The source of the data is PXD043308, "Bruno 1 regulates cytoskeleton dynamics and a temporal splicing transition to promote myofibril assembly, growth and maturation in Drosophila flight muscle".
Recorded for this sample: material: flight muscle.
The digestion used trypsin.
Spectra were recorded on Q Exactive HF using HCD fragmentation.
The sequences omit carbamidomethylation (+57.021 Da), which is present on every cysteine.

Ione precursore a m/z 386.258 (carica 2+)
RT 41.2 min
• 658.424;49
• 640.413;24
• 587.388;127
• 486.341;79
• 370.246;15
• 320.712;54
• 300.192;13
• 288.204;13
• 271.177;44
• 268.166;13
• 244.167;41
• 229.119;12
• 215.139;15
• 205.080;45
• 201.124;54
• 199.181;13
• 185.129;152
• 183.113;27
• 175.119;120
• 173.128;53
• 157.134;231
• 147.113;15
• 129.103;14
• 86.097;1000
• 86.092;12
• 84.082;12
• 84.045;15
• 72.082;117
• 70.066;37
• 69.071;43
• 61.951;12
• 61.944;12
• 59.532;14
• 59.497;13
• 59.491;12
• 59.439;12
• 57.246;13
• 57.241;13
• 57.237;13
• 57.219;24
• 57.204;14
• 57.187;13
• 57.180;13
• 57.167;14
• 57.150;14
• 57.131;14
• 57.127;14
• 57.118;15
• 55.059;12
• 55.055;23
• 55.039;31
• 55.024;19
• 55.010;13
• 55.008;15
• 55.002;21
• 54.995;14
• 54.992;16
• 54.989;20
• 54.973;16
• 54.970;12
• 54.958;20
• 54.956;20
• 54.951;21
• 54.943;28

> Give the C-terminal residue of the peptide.
Arginine (R)

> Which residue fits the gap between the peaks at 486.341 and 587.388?
The observed gap, 101.047, agrees with the residue mass of threonine (T), 101.048.

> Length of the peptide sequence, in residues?
7 amino acid residues.

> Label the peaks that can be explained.
y1+ = 175.119, y2+ = 288.204, y4+ = 486.341, y5+ = 587.388, y6+ = 658.424, b2+ = 185.129, y2-NH3+ = 271.177, y3-NH3+ = 370.246, y6-H2O+ = 640.413, y6-H2O++ = 320.712, b3-H2O+ = 268.166, a2+ = 157.134, internal TV-CO = 173.128, internal TV-H2O = 183.113, internal TV = 201.124, internal TVV = 300.192, V immonium = 72.082, L/I immonium = 86.097

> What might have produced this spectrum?
IATVVIR (0.99)

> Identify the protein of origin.
T-complex protein 1 subunit theta (CCT8, Q7K3J0), residues 372 to 378.

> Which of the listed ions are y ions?
y1, y2, y4, y5 and y6.

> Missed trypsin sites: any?
No site was missed.